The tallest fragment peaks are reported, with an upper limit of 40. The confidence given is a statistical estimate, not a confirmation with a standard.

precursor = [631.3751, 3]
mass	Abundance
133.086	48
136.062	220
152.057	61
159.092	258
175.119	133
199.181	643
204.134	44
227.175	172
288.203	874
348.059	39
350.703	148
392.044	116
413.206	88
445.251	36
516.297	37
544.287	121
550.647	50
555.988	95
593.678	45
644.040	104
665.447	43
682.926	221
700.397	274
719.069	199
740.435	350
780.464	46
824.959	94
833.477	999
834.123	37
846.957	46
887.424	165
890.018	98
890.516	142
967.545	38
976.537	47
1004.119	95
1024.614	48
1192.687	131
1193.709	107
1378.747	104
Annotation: 175.119 (y1 +R), 288.203 (y2 +L), 700.397 (y6), 350.703 (y6++), 1024.614 (y9 +PVK), 682.926 (y12++ +ALR), 740.435 (y13++ +D), 833.477 (y14++ +W), 555.988 (y14+++), 890.018 (y15++ +L), 593.678 (y15+++), 227.175 (b2 +LL), 824.959 (y14-NH3++), 199.181 (a2), 413.206 (int(PSID)), 159.092 (immonium W), 890.516 (y15++ isotope)
Candidate peptides:
#1 LLWDALRPVKPSIDLR, high, 99%
Explained intensity: 71%; Backbone bonds with an ion: 8 of 15; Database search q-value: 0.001; Protein's organism: Caulobacter vibrioides

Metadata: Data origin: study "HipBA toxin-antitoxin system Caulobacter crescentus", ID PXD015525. The sample material stems from Caulobacter vibrioides NA1000. Sample details: strain: NA1000; material: cells; genotype: wild type; time: exponential phase; medium: PYE; extract: SCX fraction, IMAC phosphopeptide enrichment. The protein sample was treated with trypsin for digestion. These are HCD spectra acquired on Q Exactive.